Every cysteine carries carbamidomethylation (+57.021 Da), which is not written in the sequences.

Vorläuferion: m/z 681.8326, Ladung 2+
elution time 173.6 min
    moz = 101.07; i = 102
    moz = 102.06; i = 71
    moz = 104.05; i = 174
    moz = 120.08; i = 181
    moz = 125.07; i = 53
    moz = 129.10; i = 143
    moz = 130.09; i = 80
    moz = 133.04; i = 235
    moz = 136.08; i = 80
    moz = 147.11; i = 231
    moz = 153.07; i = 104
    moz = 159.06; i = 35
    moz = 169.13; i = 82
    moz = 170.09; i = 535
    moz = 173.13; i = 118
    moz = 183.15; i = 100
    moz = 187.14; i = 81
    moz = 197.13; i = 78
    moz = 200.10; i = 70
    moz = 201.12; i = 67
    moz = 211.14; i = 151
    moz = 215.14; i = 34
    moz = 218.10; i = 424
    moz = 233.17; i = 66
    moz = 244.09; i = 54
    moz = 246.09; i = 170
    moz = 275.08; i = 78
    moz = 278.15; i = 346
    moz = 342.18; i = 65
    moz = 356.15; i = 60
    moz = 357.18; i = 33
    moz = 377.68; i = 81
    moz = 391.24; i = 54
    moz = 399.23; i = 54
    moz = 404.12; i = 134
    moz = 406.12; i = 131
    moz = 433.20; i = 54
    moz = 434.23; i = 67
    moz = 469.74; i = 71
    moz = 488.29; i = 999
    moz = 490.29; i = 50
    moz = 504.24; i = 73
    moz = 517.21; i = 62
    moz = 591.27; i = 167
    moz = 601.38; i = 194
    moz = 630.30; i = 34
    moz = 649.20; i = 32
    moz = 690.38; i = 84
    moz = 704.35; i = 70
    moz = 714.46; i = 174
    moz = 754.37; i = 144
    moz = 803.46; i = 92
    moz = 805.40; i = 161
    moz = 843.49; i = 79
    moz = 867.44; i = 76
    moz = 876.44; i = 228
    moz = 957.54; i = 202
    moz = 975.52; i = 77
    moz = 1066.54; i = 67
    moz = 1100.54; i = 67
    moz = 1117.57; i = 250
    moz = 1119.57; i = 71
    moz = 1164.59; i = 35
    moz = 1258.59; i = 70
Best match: NMCNELLPIMK
Certainty: 99%
Could also be: nothing close
Calculated mass: 1361.6506 Da
Precursor mass error: +0.1 ppm
Explained intensity: 57%
Bonds covered: 9 of 10
Precursor neutral mass: 1361.651 Da
Fragment matches: y1 +K = 147.11, y2 +M = 278.15, y3 +I = 391.24, y4 +P = 488.29, y5 +L = 601.38, y6 +L = 714.46, y7 +E = 843.49, y8 +N = 957.54, y9 +C = 1117.57, b2 +NM = 246.09, b3 +C = 406.12, b5 +NE = 649.20, y1-18 = 129.10, y1-17 = 130.09, y9-17 = 1100.54, a2 = 218.10, int LP-28 = 183.15, int LP = 211.14, int NE = 244.09, int CN = 275.08, int PIM = 342.18, int NEL = 357.18, int CNE = 404.12, int CNEL = 517.21, immonium E = 102.06, immonium M = 104.05, immonium C(cam) = 133.04

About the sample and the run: The sample was prepared from Homo sapiens. Conditions of this sample: material: cells; extract: HLA class I bound peptides (immunoprecipitation); fraction: SCX fraction 1. Precursor fragmentation: HCD.